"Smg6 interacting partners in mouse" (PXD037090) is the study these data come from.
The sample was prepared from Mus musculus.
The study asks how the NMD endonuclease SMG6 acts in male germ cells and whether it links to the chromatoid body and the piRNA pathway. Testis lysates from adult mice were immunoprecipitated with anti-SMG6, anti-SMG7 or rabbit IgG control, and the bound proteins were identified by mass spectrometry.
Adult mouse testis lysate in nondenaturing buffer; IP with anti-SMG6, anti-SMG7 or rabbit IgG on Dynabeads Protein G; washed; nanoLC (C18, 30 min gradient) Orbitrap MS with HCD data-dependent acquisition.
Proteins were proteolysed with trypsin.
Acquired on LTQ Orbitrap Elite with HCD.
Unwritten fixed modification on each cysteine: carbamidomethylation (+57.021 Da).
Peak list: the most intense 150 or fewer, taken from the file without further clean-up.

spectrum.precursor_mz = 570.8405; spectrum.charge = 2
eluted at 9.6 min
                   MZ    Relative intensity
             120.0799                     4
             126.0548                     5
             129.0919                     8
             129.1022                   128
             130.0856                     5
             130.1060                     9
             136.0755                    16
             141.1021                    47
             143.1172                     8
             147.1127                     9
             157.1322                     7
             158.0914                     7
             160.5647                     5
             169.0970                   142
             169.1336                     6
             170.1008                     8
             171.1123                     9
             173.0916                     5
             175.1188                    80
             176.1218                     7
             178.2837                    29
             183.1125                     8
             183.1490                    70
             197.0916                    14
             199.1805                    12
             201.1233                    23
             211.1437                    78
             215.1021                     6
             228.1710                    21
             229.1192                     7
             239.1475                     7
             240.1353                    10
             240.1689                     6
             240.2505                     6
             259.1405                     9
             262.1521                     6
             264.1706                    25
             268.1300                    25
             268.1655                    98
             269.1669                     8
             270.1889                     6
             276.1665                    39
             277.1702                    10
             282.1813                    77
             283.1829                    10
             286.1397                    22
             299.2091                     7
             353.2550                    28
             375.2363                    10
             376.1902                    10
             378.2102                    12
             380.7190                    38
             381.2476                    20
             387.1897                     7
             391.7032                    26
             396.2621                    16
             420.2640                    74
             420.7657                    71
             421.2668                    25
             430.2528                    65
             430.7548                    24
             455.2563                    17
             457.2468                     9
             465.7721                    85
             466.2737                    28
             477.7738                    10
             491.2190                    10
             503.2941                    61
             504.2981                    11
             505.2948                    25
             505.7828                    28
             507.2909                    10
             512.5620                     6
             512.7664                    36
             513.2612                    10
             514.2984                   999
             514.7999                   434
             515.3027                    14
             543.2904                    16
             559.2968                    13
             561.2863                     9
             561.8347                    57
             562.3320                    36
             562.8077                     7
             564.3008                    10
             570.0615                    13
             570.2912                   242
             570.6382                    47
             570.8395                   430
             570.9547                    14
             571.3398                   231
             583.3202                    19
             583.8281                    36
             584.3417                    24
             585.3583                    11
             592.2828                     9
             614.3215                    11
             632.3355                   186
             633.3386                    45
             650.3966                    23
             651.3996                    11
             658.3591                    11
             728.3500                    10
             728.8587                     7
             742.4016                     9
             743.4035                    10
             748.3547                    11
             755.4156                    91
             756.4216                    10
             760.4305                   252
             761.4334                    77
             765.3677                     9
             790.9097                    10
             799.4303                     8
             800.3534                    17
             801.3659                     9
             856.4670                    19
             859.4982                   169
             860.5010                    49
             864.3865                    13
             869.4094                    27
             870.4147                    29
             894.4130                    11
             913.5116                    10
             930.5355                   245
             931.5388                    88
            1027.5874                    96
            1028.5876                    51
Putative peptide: IPAVKEQVTR, 99%
Elemental formula: C50H89N15O15 | Mass error: +0.2 ppm | Intensity explained: 76% | Backbone bonds with an ion: 9 of 9 | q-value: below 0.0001 | Species: Mus musculus | Residues whose order the peaks leave open: none
Labelled peaks: 175.1188 -> y1 | 276.1665 -> y2 | 375.2363 -> y3 | 503.2941 -> y4 | 632.3355 -> y5 | 760.4305 -> y6 | 380.7190 -> y6^2 | 859.4982 -> y7 | 430.2528 -> y7^2 | 930.5355 -> y8 | 465.7721 -> y8^2 | 1027.5874 -> y9 | 514.2984 -> y9^2 | 211.1437 -> b2 | 282.1813 -> b3 | 381.2476 -> b4 | 158.0914 -> y1-NH3 | 259.1405 -> y2-NH3 | 614.3215 -> y5-H2O | 743.4035 -> y6-NH3 | 913.5116 -> y8-NH3 | 505.2948 -> y9-H2O^2 | 505.7828 -> y9-NH3^2 | 264.1706 -> b3-H2O | 183.1490 -> a2 | 353.2550 -> a4 | 561.8347 -> p-H2O^2 | 570.8395 -> p^2 | 141.1021 -> internal PA-CO | 143.1172 -> internal AV-CO | 169.0970 -> internal PA | 171.1123 -> internal AV | 183.1125 -> internal VT-H2O | 201.1233 -> internal VT | 228.1710 -> internal VK | 268.1655 -> internal PAV | 299.2091 -> internal AVK | 396.2621 -> internal PAVK | 170.1008 -> internal PA iso1 | 176.1218 -> y1 iso1 | 269.1669 -> internal PAV iso1 | 277.1702 -> y2 iso1 | 283.1829 -> b3 iso1 | 430.7548 -> y7^2 iso1 | 466.2737 -> y8^2 iso1 | 504.2981 -> y4 iso1 | 514.7999 -> y9^2 iso1 | 515.3027 -> y9^2 iso2 | 562.3320 -> p-H2O^2 iso1 | 571.3398 -> p^2 iso1 | 633.3386 -> y5 iso1 | 761.4334 -> y6 iso1 | 860.5010 -> y7 iso1 | 931.5388 -> y8 iso1 | 1028.5876 -> y9 iso1